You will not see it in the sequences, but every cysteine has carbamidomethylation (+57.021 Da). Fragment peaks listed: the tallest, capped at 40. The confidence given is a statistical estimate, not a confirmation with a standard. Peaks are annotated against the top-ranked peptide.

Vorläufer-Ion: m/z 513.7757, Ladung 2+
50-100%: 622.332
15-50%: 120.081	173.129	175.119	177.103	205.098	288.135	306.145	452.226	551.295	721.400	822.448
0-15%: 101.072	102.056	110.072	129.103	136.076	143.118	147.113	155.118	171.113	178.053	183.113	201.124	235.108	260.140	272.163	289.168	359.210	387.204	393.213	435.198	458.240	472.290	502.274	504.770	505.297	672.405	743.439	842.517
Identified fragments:
- y1, 175.119
- y3, 452.226
- y4, 551.295
- y5, 622.332
- y6, 721.400
- y7, 822.448
- b2, 205.098
- b3, 306.145
- y3-NH3, 435.198
- b3-H2O, 288.135
- b4-H2O, 387.204
- b5-H2O, 458.240
- a2, 177.103
- precursor-H2O++, 504.770
- int. VA-CO, 143.118
- int. VA, 171.113
- int. TV-CO, 173.129
- int. TV-H2O, 183.113
- int. TV, 201.124
- int. TVA, 272.163
- imm. F, 120.081
- imm. Y, 136.076
Hits: {"GFTVAVYNR": "99%"}
Mods: none
Chemical formula: C47H71N13O13
Theoretical neutral mass: 1025.5294 Da
Explained intensity: 81%
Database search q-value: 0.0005
Residues whose order the peaks leave open: G1-F2, Y7-N8

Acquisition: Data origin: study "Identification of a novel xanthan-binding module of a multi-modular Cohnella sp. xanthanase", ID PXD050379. Sample organism: Cohnella sp. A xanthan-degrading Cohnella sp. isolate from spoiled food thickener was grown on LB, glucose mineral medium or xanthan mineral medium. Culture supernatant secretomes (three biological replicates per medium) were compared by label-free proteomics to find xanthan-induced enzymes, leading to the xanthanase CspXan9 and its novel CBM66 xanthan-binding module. Recorded for this sample: strain: 56 VKM B-36720; genome: JAZDQE000000000; material: culture supernatant (secretome); extract: in-gel tryptic digest. Digestion enzyme: trypsin. The mass spectrometer used was Q Exactive HF, with HCD as the fragmentation method.